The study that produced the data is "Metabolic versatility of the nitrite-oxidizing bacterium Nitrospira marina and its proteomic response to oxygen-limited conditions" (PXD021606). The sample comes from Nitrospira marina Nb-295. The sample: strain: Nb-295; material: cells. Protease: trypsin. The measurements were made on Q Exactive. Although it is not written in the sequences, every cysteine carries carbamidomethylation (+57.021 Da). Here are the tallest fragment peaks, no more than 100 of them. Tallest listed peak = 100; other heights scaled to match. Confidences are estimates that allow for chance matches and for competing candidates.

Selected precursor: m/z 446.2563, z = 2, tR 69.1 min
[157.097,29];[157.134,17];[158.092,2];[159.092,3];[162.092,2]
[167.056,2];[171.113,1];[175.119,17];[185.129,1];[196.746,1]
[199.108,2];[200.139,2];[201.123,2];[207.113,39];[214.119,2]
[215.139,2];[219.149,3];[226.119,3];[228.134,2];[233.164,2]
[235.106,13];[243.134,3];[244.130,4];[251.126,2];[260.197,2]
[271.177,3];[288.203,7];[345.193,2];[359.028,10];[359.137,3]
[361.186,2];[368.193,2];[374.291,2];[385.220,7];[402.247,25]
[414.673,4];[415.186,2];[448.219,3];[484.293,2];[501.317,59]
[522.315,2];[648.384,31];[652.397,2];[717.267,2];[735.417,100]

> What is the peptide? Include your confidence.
{"GVSFVNLR": "99%"}

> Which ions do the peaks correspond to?
mz,ion
157.097,b2
158.092,y1-NH3
175.119,y1
200.139,internal-NL-CO
207.113,internal-SF-CO
214.119,internal-VN
226.119,b3-H2O
228.134,internal-NL
235.106,internal-SF
244.130,b3
271.177,y2-NH3
288.203,y2
361.186,internal-FVN
385.220,y3-NH3
402.247,y3
448.219,internal-SFVN
484.293,y4-NH3
501.317,y4
648.384,y5
735.417,y6